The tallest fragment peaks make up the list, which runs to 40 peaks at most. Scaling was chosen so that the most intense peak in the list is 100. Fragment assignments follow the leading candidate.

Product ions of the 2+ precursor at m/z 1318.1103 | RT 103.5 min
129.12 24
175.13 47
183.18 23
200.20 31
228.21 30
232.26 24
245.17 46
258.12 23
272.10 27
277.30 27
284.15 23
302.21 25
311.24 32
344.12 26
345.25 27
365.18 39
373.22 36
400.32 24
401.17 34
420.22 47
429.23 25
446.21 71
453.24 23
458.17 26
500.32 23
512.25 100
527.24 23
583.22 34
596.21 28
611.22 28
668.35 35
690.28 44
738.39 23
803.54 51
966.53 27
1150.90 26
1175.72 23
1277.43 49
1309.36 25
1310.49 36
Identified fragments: y1 +R (175.13), y2 +G (232.26), y3 +I (345.25), y4 +T (446.21), y6 +ED (690.28), y7 +L (803.54), y8 +Y (966.53), y11 +GTW (1310.49), b2 +QV (228.21), y4-NH3 (429.23), b4-NH3 (365.18), b5-NH3 (512.25), b6-NH3 (611.22), b7-NH3 (668.35), a2 (200.20), p-H2O²⁺ (1309.36)
Candidate: QVGPM(+15.99)VGSFDAGYGTWYLEDTIGR, 90%
PTMs: oxidation on M5; Chemical formula: C118H171N29O38S; Mass error: -0.0 ppm; Cleavages seen: 9 of 23; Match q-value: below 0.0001; Source protein: 1,4-Dihydroxy-2-naphthoate synthase (MSMEI_4015, I7FP41); Measured neutral mass: 2634.206 Da; Order taken from the database: Q1-V2, G3-Y13, G14-W16, E19-D20

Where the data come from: The sample material stems from Mycolicibacterium smegmatis. The sample: material: whole cells; medium: Middlebrook 7H9; time: mid-exponential phase (OD600 0.8); genotype: nagA deletion mutant. enzyme=trypsin. Recorded on Orbitrap Fusion. Expect fragment mass errors of up to 0.5 m/z.